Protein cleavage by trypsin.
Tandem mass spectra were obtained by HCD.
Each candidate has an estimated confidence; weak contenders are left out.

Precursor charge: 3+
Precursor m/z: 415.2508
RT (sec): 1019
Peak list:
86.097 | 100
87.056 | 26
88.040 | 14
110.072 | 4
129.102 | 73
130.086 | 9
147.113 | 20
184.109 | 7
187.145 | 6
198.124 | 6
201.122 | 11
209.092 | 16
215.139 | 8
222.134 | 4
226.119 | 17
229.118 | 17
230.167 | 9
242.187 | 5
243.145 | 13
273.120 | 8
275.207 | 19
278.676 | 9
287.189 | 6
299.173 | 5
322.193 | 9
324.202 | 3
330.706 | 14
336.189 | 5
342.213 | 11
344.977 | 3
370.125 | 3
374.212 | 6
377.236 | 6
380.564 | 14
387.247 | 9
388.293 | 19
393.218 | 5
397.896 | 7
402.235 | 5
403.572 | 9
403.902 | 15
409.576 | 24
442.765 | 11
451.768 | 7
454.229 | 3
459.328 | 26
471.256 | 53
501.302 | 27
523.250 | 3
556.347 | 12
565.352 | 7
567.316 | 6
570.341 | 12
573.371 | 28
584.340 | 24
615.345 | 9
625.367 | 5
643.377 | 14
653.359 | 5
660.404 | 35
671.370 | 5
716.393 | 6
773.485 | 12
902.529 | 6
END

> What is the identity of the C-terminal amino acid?
Lysine, symbol K.

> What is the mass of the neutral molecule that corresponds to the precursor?
Take the m/z, subtract 1.00728, multiply what remains by 3, and you get 1242.731 Da.

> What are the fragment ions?
147.11: y1 +K, 275.21: y2 +K, 388.29: y3 +I, 459.33: y4 +A, 230.17: y4²⁺, 573.37: y5 +N, 287.19: y5²⁺, 660.40: y6 +S, 330.71: y6²⁺, 773.49: y7 +I, 387.25: y7²⁺, 902.53: y8 +E, 451.77: y8²⁺, 501.30: y9²⁺ +V, 565.35: y10²⁺ +K, 377.24: y10³⁺, 243.15: b2 +NK, 342.21: b3 +V, 471.26: b4 +E, 584.34: b5 +I, 671.37: b6 +S, 336.19: b6²⁺, 129.10: y1-H2O, 130.09: y1-NH3, 556.35: y5-NH3, 278.68: y5-NH3²⁺, 643.38: y6-NH3, 322.19: y6-NH3²⁺, 442.77: y8-H2O²⁺, 226.12: b2-NH3, 324.20: b3-H2O, 454.23: b4-NH3, 567.32: b5-NH3, 653.36: b6-H2O, 87.06: a1, 409.58: parent-NH3³⁺, 201.12: int. IS, 229.12: int. VE, 242.19: int. IK, 273.12: int. SNA, 299.17: int. NAI, 86.10: imm. L/I

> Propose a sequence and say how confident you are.
  NKVEISNAIKK [firm]